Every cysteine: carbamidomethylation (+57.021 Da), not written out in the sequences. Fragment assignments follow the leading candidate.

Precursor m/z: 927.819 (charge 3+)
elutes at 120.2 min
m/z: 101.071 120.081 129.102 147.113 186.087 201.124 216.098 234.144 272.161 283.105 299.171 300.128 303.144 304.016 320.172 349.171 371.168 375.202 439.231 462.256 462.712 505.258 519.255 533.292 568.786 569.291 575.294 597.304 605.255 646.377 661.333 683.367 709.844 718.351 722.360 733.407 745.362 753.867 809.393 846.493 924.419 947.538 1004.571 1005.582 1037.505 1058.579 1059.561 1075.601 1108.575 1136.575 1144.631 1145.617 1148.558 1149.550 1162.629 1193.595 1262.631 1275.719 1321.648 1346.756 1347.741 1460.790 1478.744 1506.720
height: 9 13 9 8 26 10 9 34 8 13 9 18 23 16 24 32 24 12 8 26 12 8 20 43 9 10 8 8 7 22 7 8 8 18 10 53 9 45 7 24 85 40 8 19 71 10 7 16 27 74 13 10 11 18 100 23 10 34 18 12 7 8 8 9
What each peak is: imm(Q) = 101.071 | imm(F) = 120.081 | y1-H2O+ = 129.102 | y1+ = 147.113 | int GQ = 186.087 | int IS = 201.124 | int SQ = 216.098 | y2+ = 234.144 | int AIS = 272.161 | int NAI = 299.171 | int GQN = 300.128 | b2-NH3+ = 303.144 | b2+ = 320.172 | y3+ = 349.171 | int GQNA = 371.168 | y4+ = 462.256 | b8++ = 462.712 | b9++ = 519.255 | y5+ = 533.292 | b10++ = 568.786 | b10++ iso1 = 569.291 | b5+ = 575.294 | b11++ = 597.304 | int PASFSD = 605.255 | y6+ = 646.377 | b12++ = 661.333 | b13-NH3++ = 709.844 | b13++ = 718.351 | b6+ = 722.360 | y7+ = 733.407 | b14-NH3++ = 745.362 | b14++ = 753.867 | b7+ = 809.393 | y8+ = 846.493 | b8+ = 924.419 | y9+ = 947.538 | b9+ = 1037.505 | y10-NH3+ = 1058.579 | y10+ = 1075.601 | a10+ = 1108.575 | b10+ = 1136.575 | y11-H2O+ = 1144.631 | y11-NH3+ = 1145.617 | y11+ = 1162.629 | b11+ = 1193.595 | y12+ = 1275.719 | b12+ = 1321.648 | y13+ = 1346.756 | y14+ = 1460.790 | a14+ = 1478.744 | b14+ = 1506.720
What it could be:
  YRPASFSDLVGQNAISQTLSLALDSK	very strong
Modified residues: none | Elemental formula: C122H197N33O41 | Share of listed intensity explained: 89% | Cleavages seen: 22 of 25 | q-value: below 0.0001 | Protein's organism: Helicobacter cinaedi

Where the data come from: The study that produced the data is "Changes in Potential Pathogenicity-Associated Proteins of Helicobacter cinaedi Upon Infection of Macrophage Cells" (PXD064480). Taxonomy: Helicobacter cinaedi CCUG 18818 = ATCC BAA-847. Recorded for this sample: strain: ATCC BAA-847. Enzymatic digestion was performed using trypsin. MS used: Q Exactive HF.